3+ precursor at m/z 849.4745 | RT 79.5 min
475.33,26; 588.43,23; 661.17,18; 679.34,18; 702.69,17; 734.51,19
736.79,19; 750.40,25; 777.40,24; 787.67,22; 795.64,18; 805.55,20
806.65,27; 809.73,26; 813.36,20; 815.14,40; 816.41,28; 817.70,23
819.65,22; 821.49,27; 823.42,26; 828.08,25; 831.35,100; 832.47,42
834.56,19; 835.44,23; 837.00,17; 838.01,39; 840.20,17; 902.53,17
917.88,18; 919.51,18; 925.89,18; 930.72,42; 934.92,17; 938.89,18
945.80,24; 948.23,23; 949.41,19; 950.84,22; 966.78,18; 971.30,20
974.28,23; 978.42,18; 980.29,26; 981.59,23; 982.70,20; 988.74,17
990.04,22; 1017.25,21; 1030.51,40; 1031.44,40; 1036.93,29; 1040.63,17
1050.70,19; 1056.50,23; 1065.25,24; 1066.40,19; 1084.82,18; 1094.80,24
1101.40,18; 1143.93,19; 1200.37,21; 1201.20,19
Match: FVATFLGTPEINIIDVEVLGGTIK [90%]
Molecular formula: C119H192N26O35
Calculated monoisotopic mass: 2545.4043 Da
Mass error: -1.0 ppm
Intensity explained: 13%
Bond coverage: 6 of 23
Protein match: Multiple sugar transport system ATP-binding protein (SAMN02745229_01941, A0A1M5Z2V7)
Residues: 228-251
Taxon: Butyrivibrio fibrisolvens
Observed mass: 2545.402 Da
Annotation: y5 at 475.33 | y6 +L at 588.43 | y8 +EV at 816.41 | y10 +DV at 1030.51 | b6 at 679.34 | b17++ at 930.72 | b18++ +V at 980.29

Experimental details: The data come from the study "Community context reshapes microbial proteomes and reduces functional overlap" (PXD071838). Seven gut bacterial species were grown in YCFA medium with wheat straw fiber or fructose as single cultures, pairwise cultures and four-member consortia to test how community partners reshape each species' proteome. Cell pellets and culture supernatants were profiled by GeLC-MS/MS or fractionated shotgun proteomics. Digest: trypsin. Fragmentation was done with CID. Fragment tolerance: 0.5 m/z.